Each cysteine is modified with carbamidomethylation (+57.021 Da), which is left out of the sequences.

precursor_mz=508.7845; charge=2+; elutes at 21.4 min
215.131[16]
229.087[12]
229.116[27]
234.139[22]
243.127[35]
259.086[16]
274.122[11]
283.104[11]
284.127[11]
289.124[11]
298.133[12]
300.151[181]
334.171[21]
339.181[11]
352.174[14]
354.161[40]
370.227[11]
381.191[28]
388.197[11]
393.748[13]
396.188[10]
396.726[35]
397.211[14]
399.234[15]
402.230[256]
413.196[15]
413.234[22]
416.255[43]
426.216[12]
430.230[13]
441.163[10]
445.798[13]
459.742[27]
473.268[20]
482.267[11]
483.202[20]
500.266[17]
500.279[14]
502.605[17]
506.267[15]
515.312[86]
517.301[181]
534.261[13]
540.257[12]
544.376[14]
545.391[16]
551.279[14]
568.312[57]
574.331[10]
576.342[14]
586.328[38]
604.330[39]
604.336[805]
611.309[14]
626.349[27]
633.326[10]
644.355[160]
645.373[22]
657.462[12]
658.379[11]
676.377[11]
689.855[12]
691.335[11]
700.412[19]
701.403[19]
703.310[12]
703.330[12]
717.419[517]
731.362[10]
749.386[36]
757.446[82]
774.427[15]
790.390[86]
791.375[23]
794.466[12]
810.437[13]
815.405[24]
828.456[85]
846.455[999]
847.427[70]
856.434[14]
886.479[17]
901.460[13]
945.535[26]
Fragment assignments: 416.255 y3, 517.301 y4, 604.336 y5, 717.419 y6, 846.455 y7, 945.535 y8, 473.268 y8++, 300.151 b3, 413.234 b4, 500.266 b5, 399.234 y3-NH3, 586.328 y5-H2O, 828.456 y7-H2O, 500.279 p-NH3++, 229.116 VE internal
Candidate peptides:
- AVELSTLQR (prob. 0.99)
Elemental formula: C43H77N13O15
Calculated mass: 1015.5662 Da
Explained intensity: 62%
Bond coverage: 6 of 8
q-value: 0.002
Order not fixed by the main ion series: L7-R9

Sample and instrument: For digestion, trypsin was used.